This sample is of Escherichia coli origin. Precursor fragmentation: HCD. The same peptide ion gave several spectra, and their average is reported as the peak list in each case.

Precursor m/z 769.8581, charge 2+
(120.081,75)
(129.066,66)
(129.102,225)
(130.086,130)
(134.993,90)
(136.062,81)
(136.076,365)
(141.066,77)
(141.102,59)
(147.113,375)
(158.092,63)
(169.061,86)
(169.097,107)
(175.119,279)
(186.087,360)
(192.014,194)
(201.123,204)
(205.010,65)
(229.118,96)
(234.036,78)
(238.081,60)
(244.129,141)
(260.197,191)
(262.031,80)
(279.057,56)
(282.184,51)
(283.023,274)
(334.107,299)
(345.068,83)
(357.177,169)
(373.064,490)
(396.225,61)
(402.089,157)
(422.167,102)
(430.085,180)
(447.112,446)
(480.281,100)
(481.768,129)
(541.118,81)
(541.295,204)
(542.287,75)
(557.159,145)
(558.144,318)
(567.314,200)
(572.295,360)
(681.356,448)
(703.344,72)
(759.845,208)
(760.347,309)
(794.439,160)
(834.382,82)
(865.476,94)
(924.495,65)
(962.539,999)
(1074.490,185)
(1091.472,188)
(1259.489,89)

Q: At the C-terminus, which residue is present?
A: Lysine, symbol K.

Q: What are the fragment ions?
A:
  147.113 y1
  260.197 y2
  480.281 y4
  567.314 y5
  681.356 y6
  794.439 y7
  865.476 y8
  481.768 y9^2
  186.087 b2
  129.102 y1-H2O
  130.086 y1-NH3
  169.061 b2-NH3
  158.092 a2
  282.184 int. PAI
  396.225 int. PAIN
  422.167 int. NSGY
  136.076 imm(Y)

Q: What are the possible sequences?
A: {"QGCCGQPAINSGYIK": "very strong"}

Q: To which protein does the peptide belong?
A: Uncharacterized protein YkgE (ykgE, P77252), residues 39 to 53.

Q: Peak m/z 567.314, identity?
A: The ion at m/z 567.314 is y5, corresponding to the last 5 residues (SGYIK), charge 1+.

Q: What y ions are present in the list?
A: y1, y2, y4, y5, y6, y7, y8 and y9.